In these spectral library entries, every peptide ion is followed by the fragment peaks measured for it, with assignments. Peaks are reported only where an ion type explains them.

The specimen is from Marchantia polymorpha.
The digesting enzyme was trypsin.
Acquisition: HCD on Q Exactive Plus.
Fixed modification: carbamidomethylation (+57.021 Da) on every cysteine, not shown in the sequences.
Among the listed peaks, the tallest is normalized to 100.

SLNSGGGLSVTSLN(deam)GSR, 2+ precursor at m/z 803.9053
<peaks>
- 171.1122; 11 (GL internal)
- 173.1278; 54 (a2)
- 175.1188; 12 (y1)
- 201.1227; 45 (b2)
- 202.0815; 21 (NS internal)
- 228.1332; 14 (LN internal)
- 315.1651; 17 (b3)
- 319.1718; 59 (y3)
- 372.1841; 7 (LNSG internal)
- 402.1953; 9 (b4)
- 434.1983; 61 (y4)
- 441.2063; 9 (b5-H2O)
- 547.2818; 19 (y5)
- 555.2493; 14 (b7-H2O)
- 556.2404; 10 (b7-NH3)
- 634.3146; 30 (y6)
- 686.3372; 10 (b8)
- 694.8378; 10 (y15-H2O²⁺)
- 735.3613; 70 (y7)
- 834.4308; 37 (y8)
- 921.4601; 100 (y9)
- 1034.5479; 21 (y10)
- 1091.5703; 29 (y11)
- 1148.5846; 42 (y12)
- 1205.6082; 52 (y13)
- 1292.6437; 50 (y14)
- 1406.6750; 19 (y15)
</peaks>
Estimated probability: 0.99

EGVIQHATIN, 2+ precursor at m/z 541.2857
<peaks>
- 101.0709; 3 (imm. Q)
- 102.0552; 6 (a1)
- 110.0715; 4 (imm. H)
- 116.0340; 3 (y1-NH3)
- 133.0606; 100 (y1)
- 159.0763; 3 (a2)
- 169.0604; 8 (b2-H2O)
- 187.0709; 21 (b2)
- 187.1438; 4 (TI-CO internal)
- 209.1030; 5 (HA internal)
- 215.1387; 4 (TI internal)
- 229.1175; 6 (y2-NH3)
- 242.1497; 3 (IQ internal)
- 246.1438; 12 (y2)
- 258.1447; 3 (a3)
- 266.1246; 5 (QH internal)
- 268.1287; 5 (b3-H2O)
- 286.1391; 11 (b3)
- 292.1402; 4 (HAT-H2O internal)
- 310.1499; 6 (HAT internal)
- 337.1609; 3 (QHA internal)
- 379.2074; 5 (IQH internal)
- 381.2116; 6 (b4-H2O)
- 409.7105; 4 (b8-H2O²⁺)
- 438.2076; 4 (QHAT internal)
- 555.2884; 6 (y5)
- 646.3330; 9 (b6-H2O)
- 665.3332; 4 (y6-H2O)
- 666.3207; 4 (y6-NH3)
- 683.3467; 3 (y6)
- 717.3653; 13 (b7-H2O)
- 735.3748; 7 (b7)
- 796.4309; 8 (y7)
- 818.4131; 33 (b8-H2O)
- 836.4252; 16 (b8)
- 931.4963; 8 (b9-H2O)
</peaks>
Estimated probability: 0.99

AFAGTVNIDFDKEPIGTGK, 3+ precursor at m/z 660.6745
<peaks>
- 102.0554; 2 (imm. E)
- 120.0808; 79 (imm. F)
- 129.1021; 8 (y1-H2O)
- 147.1124; 4 (y1)
- 159.0759; 3 (GT internal)
- 173.1280; 3 (TV-CO internal)
- 191.1174; 100 (a2)
- 200.1388; 4 (NI-CO internal)
- 201.1228; 2 (TV internal)
- 204.1338; 11 (y2)
- 212.1020; 4 (AGT-H2O internal)
- 214.1177; 6 (VN internal)
- 219.1123; 55 (b2)
- 228.1335; 3 (NI internal)
- 230.1133; 7 (AGT internal)
- 290.1495; 6 (b3)
- 305.1814; 4 (y3)
- 315.1655; 2 (TVN internal)
- 362.2021; 14 (y4)
- 546.2887; 3 (y10²⁺)
- 554.3284; 2 (y6-H2O)
- 572.3395; 25 (y6)
- 603.8016; 4 (y11²⁺)
- 701.3821; 5 (y7)
- 717.3651; 14 (y13²⁺)
- 766.8978; 11 (y14²⁺)
- 808.4109; 3 (y15-H2O²⁺)
- 817.4205; 5 (y15²⁺)
- 829.4722; 6 (y8)
- 836.9270; 5 (y16-H2O²⁺)
- 845.9326; 28 (y16²⁺)
- 872.4525; 8 (y17-H2O²⁺)
- 881.4526; 40 (y17²⁺)
- 944.5023; 5 (y9)
- 1091.5765; 8 (y10)
- 1188.5774; 2 (y11-H2O)
- 1206.5985; 20 (y11)
- 1319.6813; 6 (y12)
- 1416.6859; 2 (y13-NH3)
- 1433.7209; 7 (y13)
</peaks>
Estimated probability: 0.99